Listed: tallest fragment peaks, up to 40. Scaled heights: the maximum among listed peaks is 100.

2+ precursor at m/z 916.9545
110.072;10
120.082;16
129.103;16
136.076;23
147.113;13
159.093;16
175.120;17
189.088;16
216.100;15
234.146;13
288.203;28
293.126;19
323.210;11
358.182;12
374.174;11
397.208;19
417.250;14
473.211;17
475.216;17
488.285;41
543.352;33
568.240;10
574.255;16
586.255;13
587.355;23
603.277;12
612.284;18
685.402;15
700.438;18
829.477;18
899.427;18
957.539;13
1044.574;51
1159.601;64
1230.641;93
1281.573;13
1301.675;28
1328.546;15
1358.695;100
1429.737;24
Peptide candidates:
  TSTNAGAADSQELVAEIR, secure
Mods: none | Monoisotopic mass: 1831.8912 Da | Share of listed intensity explained: 64% | Bond coverage: 15 of 17 | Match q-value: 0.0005 | Species: Saccharomyces cerevisiae | Precursor neutral mass: 1831.894 Da | Order not shown by the fragments: T1-S2, T3-N4
Annotation: 175.120 y1+, 189.088 b2+, 216.100 TN internal, 288.203 y2+, 417.250 y3+, 475.216 b5+, 488.285 y4+, 586.255 b7-NH3+, 587.355 y5+, 603.277 b7+, 700.438 y6+, 829.477 y7+, 957.539 y8+, 1044.574 y9+, 1159.601 y10+, 1230.641 y11+, 1301.675 y12+, 1358.695 y13+, 1429.737 y14+

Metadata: organism=Saccharomyces cerevisiae. Sample details: material: mitochondria; method: Orbitrap Exploris 480, DDA positive mode. The proteins had been digested by trypsin.